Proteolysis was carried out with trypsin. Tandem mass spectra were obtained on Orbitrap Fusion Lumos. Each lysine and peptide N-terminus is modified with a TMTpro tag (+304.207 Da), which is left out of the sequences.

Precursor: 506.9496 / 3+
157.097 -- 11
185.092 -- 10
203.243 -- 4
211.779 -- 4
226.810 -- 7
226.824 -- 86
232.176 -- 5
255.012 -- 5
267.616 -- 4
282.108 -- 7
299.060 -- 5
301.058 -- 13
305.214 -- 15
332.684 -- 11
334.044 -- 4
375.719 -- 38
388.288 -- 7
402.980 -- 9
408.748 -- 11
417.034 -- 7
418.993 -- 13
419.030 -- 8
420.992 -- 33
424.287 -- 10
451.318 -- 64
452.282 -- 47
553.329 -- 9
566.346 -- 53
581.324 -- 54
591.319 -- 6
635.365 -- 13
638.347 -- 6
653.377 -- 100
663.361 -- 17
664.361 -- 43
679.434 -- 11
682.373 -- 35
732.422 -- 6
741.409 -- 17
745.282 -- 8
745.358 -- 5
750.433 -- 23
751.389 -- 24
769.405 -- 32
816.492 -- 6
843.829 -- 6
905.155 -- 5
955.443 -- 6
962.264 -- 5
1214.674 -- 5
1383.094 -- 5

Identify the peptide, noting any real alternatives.
FETSPSDK - 99%

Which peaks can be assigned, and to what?
internal-SP-CO (157.097) | internal-SP (185.092) | cleaved tag (305.214) | y4++ (375.719) | a1 (424.287) | y1 (451.318) | b1 (452.282) | a2 (553.329) | y2 (566.346) | b2 (581.324) | y3-H2O (635.365) | y3 (653.377) | b3-H2O (664.361) | b3 (682.373) | y4-H2O (732.422) | a4 (741.409) | y4 (750.433) | b4-H2O (751.389) | b4 (769.405)

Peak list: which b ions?
b1, b2, b3 and b4.

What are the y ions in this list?
y1, y2, y3 and y4.